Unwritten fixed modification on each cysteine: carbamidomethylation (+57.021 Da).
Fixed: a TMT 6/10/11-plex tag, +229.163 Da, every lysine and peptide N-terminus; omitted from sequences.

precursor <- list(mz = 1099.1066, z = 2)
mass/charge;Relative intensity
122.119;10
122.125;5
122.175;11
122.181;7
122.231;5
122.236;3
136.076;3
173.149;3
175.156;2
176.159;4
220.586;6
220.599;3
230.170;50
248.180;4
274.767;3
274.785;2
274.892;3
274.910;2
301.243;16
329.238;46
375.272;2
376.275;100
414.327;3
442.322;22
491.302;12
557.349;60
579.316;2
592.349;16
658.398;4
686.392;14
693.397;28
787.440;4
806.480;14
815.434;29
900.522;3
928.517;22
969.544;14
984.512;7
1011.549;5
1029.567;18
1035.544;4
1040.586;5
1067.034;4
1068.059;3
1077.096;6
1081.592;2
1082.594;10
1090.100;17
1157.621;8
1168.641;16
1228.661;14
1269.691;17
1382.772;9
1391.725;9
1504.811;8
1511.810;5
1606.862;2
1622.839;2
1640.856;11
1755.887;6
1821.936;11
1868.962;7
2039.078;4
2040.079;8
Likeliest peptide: VIDEELTAGAYITTDK (99%)
Molecular formula: C92[13C]8H163N19[15N]2O33; Calculated mass: 2196.1931 Da; Matched intensity: 84%; Backbone bonds with an ion: 14 of 15; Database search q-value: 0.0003; Order not fixed by the main ion series: A8-G9
Peak assignments: 136.076 imm. Y | 230.170 tag ion | 301.243 a(1) | 329.238 b(1) | 376.275 y(1) | 414.327 a(2) | 442.322 b(2) | 491.302 y(2) | 557.349 b(3) | 592.349 y(3) | 658.398 a(4) | 686.392 b(4) | 693.397 y(4) | 787.440 a(5) | 806.480 y(5) | 815.434 b(5) | 900.522 a(6) | 928.517 b(6) | 969.544 y(6) | 1011.549 b(7)-H2O | 1029.567 b(7) | 1040.586 y(7) | 1082.594 b(8)-H2O | 1090.100 p-H2O++ | 1157.621 b(9) | 1168.641 y(9) | 1228.661 b(10) | 1269.691 y(10) | 1382.772 y(11) | 1391.725 b(11) | 1504.811 b(12) | 1511.810 y(12) | 1622.839 y(13)-H2O | 1640.856 y(13) | 1755.887 y(14) | 1821.936 b(15) | 1868.962 y(15)

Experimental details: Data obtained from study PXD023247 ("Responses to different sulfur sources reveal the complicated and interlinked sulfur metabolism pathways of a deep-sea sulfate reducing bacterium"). organism=Oceanidesulfovibrio marinus. Experimental condition: run type: fraction series; strain: CS1; material: cells. Digestion enzyme: trypsin. Acquisition: HCD on Q Exactive Plus.